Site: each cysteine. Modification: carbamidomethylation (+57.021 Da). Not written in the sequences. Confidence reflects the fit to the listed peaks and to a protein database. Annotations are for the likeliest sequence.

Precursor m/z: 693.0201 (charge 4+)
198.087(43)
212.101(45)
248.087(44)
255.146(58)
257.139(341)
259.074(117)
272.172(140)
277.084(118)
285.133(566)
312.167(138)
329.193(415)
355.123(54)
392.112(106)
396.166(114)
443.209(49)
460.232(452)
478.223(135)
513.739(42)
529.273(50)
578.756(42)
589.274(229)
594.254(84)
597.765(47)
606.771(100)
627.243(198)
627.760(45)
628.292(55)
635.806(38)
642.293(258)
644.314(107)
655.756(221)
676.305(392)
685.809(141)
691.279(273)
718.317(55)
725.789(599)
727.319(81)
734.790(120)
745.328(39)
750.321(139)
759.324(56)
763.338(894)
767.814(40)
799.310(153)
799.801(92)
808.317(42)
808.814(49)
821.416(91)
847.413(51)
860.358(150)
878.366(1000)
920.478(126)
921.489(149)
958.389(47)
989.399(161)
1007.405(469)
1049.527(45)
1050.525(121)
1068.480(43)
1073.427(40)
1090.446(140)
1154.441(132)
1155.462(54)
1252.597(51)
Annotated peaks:
272.172	y2
329.193	y3
460.232	y4
589.274	y5
676.305	y6
763.338	y7
878.366	y8
1007.405	y9
1154.441	y10
285.133	b2
627.243	b11(2+)
655.756	b12(2+)
691.279	b13(2+)
734.790	b14(2+)
808.317	b15(2+)
255.146	y2-NH3
312.167	y3-NH3
443.209	y4-NH3
745.328	y7-H2O
860.358	y8-H2O
989.399	y9-H2O
1090.446	y10-CH4SO
396.166	b3-H2O
478.223	b9-H3PO4(2+)
513.739	b10-H3PO4(2+)
606.771	b12-H3PO4(2+)
642.293	b13-H3PO4(2+)
685.809	b14-H3PO4(2+)
725.789	b14-H2O(2+)
759.324	b15-H3PO4(2+)
799.310	b15-H2O(2+)
799.801	b15-NH3(2+)
257.139	a2
259.074	M(ox)E-H2O internal
277.084	M(ox)E internal
392.112	M(ox)ED internal
808.814	b15(2+) iso1
1155.462	y10 iso1
Proposed sequence: HFES(ph)TGRASAEGASM(ox)M(ox)EDSSEMGPR (uncertain); or HFESTGRAS(ph)AEGASM(ox)M(ox)EDSSEMGPR (outside chance); or HFEST(ph)GRASAEGASM(ox)M(ox)EDSSEMGPR (outside chance)
Same sequence; the site is what is uncertain.
Precursor neutral mass: 2768.051 Da

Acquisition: Organism of origin: Xenopus tropicalis. Experimental condition: material: whole embryo lysate, soluble fraction; genotype: mink1 crispant; treatment: Cas9 with mink1 sgRNA injection; time: stage 12. Acquisition instrument: LTQ Orbitrap Elite.